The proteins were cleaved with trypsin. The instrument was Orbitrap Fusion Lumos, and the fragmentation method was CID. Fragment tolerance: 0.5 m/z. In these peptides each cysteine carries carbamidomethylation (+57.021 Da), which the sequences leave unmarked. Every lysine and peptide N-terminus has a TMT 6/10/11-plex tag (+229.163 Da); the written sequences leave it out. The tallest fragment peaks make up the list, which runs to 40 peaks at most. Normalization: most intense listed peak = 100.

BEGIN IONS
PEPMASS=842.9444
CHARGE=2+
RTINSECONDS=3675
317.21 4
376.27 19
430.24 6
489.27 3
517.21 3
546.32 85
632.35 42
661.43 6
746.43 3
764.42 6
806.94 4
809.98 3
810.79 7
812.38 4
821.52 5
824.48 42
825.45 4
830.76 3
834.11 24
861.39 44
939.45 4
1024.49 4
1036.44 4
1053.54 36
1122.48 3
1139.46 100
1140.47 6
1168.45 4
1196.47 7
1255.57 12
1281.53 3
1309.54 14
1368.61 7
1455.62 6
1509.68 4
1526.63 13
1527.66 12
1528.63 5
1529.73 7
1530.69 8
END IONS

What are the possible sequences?
SLSDNDYDGIK [99%]

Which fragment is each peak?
{"b1": 317.21, "y1": 376.27, "b2": 430.24, "b3": 517.21, "y3": 546.32, "b4": 632.35, "y4": 661.43, "b5": 746.43, "y5": 824.48, "y5 13C": 825.45, "precursor-H2O^2": 834.11, "b6": 861.39, "y6": 939.45, "b7": 1024.49, "y7-NH3": 1036.44, "y7": 1053.54, "b8-NH3": 1122.48, "b8": 1139.46, "b8 13C": 1140.47, "b9": 1196.47, "y9": 1255.57, "a10": 1281.53, "b10": 1309.54, "y10": 1368.61}